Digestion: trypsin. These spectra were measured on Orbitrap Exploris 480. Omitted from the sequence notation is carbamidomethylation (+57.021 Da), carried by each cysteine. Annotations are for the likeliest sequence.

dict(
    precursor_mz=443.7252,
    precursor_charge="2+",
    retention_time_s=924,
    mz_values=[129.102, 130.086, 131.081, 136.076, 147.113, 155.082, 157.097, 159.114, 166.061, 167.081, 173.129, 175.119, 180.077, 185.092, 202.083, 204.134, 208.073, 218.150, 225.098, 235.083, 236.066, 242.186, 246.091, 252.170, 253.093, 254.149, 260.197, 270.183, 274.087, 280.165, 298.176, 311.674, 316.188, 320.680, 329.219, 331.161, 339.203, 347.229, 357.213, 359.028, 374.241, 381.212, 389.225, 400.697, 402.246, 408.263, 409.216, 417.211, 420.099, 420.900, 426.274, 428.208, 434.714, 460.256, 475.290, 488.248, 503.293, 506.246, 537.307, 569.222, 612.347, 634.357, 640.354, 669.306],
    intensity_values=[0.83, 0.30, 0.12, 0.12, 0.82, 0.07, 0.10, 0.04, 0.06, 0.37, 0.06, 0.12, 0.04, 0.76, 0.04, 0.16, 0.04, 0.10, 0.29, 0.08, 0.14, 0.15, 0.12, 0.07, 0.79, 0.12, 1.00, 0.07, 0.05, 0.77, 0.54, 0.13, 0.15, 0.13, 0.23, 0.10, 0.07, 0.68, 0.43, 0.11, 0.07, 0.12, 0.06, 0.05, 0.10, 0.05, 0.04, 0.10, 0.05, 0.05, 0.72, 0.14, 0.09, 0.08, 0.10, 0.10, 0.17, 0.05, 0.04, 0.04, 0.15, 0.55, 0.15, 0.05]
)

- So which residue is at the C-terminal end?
  K (lysine).

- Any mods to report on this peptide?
  No, none.

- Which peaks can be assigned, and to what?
  129.10 is y1-H2O, 147.11 is y1, 253.09 is b2, 634.36 is y6, 130.09 is y1-NH3, 225.10 is a2, 254.15 is internal-PGV, 381.21 is y3, 136.08 is Imm-Y, 218.15 is y2, 417.21 is internal-PGVY, 488.25 is internal-PGVYA, 434.71 is precursor-H2O^2, 235.08 is b2-H2O, 669.31 is b6, 506.25 is b5, 537.31 is y5

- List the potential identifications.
  DHPGVYAK [very strong, 99%]